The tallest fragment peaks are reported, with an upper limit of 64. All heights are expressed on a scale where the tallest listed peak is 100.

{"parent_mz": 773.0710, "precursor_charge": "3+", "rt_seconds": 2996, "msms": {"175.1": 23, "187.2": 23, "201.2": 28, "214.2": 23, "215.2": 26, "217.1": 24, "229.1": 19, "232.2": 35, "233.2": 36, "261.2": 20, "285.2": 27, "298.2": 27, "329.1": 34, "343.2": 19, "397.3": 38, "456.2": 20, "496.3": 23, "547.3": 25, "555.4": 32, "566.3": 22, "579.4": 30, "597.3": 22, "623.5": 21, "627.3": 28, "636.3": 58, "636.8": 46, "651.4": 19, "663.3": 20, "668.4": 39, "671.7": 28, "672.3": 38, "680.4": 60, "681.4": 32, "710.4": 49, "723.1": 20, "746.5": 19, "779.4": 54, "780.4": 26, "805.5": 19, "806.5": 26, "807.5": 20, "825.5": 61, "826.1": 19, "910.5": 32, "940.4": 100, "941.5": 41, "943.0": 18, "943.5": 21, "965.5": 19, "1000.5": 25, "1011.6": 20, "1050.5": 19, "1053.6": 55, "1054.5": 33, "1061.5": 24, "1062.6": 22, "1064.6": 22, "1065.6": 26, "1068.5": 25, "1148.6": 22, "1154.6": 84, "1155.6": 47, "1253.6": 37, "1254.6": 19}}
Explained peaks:
175.1 → y1
232.2 → y2
547.3 → y5
710.4 → y6
940.4 → y8
1053.6 → y9
1154.6 → y10
1253.6 → y11
627.3 → y11 2+
214.2 → b2
329.1 → b3
555.4 → b5
668.4 → b6
965.5 → b9
1064.6 → b10
215.2 → y2-NH3
651.4 → b6-NH3
680.4 → b13-H2O 2+
825.5 → y7 or y15 2+
941.5 → y8 isotope
1054.5 → y9 isotope
1155.6 → y10 isotope
1254.6 → y11 isotope
What it could be:
1. VNDILLPAEVVTIDDYSLDGR, probability 99%
Modified residues: none | Elemental formula: C102H165N25O36 | Monoisotopic mass: 2316.1849 Da | Precursor error: +2.7 ppm | Explained intensity: 46% | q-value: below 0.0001 | Protein match: Uncharacterized protein (Nmar_1676, A9A2P5) | Location: 253-273 | Taxon: Nitrosopumilus maritimus | Precursor neutral mass: 2316.191 Da | Order not shown by the fragments: V1-N2, P7-E9, S17-D19

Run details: Organism(s): Nitrosopumilus maritimus SCM1. Conditions of this sample: strain: SCM1; material: whole cells; medium: trace metal clean medium with 1 mM ammonia. Proteolysis was carried out with trypsin. Tandem mass spectra were obtained on Orbitrap Fusion. The fragment scans are low resolution (about ±0.5 m/z).